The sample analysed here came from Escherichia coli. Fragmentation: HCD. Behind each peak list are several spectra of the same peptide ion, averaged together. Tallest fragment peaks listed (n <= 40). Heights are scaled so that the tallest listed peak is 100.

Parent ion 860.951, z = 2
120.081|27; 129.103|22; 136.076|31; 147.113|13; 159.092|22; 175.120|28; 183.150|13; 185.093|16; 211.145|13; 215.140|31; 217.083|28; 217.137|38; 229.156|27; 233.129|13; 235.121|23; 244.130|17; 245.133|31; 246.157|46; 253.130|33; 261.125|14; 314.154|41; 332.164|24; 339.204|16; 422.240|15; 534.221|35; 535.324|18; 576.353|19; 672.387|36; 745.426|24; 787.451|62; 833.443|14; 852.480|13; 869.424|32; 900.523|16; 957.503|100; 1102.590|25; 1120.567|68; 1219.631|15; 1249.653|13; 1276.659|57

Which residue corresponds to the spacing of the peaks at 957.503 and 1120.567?
Here the gap is 163.064, a match for tyrosine (Y) with its residue mass of 163.063.

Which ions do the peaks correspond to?
  175.120 y1
  246.157 y2
  745.426 y7
  957.503 y9
  1120.567 y10
  1219.631 y11
  1276.659 y12
  245.133 b2
  332.164 b3
  314.154 b3-H2O
  217.137 a2
  215.140 internal-TL
  233.129 internal-YP-CO
  261.125 internal-YP
  136.076 imm Y

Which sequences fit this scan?
1. MLSIGVYPDVTLADAR | 99%

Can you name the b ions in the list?
b2 and b3.

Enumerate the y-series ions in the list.
y1, y2, y7, y9, y10, y11 and y12.

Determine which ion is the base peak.
The peak at m/z 957.503 is y9: the last 9 residues (PDVTLADAR), charge 1+.